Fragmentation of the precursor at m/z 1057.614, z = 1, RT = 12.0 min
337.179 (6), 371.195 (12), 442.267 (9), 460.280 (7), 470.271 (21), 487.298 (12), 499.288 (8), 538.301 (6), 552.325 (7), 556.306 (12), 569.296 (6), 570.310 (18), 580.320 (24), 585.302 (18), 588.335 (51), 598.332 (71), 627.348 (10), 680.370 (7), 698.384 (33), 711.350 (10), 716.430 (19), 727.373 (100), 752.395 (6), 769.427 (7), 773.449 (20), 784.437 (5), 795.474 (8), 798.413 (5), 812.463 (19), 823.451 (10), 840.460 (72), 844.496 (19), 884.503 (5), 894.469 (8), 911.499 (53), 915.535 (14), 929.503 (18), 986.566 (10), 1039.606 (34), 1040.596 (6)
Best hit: AAAAGKQELAK 99%
Elemental formula: C45H80N14O15 | Theoretical neutral mass: 1056.5928 Da | Matched intensity: 73% | Cleavages seen: 10 of 10 | Protein: Somatostatin (SST, P61278) | Residues: 40-50 | Residues whose order the peaks leave open: none
Fragment ions: int(QEL) 371.195 | y4-H2O+ 442.267 | y4+ 460.280 | b6+ 470.271 | int(KQEL) 499.288 | b7-H2O+ 580.320 | y5+ 588.335 | b7+ 598.332 | y6+ 716.430 | b8+ 727.373 | y7+ 773.449 | a9+ 812.463 | b9+ 840.460 | y8+ 844.496 | b10-NH3+ 894.469 | b10+ 911.499 | y9+ 915.535 | y10+ 986.566 | prec-H2O+ 1039.606 | prec-NH3+ 1040.596

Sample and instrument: Taxon: Homo sapiens. Recorded for this sample: material: pancreatic islets; clinical group: non-diabetic donor; treatment: none (untreated); extract: HLA class I-bound peptides (W6/32 immunoprecipitation). No protease was added before measurement. Mass spectrometer: timsTOF SCP.